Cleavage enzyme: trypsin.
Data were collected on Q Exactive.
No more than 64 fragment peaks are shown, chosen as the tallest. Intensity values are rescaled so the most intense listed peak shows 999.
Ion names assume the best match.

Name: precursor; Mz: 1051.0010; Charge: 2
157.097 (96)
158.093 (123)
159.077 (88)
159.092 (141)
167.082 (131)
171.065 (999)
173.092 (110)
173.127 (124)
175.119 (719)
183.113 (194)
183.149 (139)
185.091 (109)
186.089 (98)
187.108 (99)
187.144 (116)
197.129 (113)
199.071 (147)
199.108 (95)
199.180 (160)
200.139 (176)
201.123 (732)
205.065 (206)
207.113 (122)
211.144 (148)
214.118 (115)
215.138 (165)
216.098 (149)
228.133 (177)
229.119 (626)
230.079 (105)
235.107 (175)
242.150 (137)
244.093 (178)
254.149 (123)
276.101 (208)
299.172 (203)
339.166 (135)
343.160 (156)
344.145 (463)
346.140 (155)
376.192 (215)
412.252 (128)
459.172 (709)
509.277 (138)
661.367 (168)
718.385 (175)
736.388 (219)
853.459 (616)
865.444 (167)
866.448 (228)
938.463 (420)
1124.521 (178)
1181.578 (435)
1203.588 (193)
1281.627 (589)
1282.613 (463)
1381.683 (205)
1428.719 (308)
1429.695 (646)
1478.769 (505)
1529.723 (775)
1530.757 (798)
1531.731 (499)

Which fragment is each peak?
y1+ +R: 175.119
y4+ +GGS: 376.192
y7+ +TQL: 718.385
y8+ +F: 865.444
y11+ +TEW: 1281.627
y12+ +F: 1428.719
y13+ +T: 1529.723
b2+ +DL: 229.119
b3+ +D: 344.145
b4+ +D: 459.172
y1-NH3+: 158.093
a2+: 201.123
internal-LGG: 228.133
internal-QLG: 299.172
immonium W: 159.092

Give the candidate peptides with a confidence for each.
DLDDITFTEWFTQLGGSR (confident)

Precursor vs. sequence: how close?
Expected m/z 1050.9973; deviation +3.5 ppm.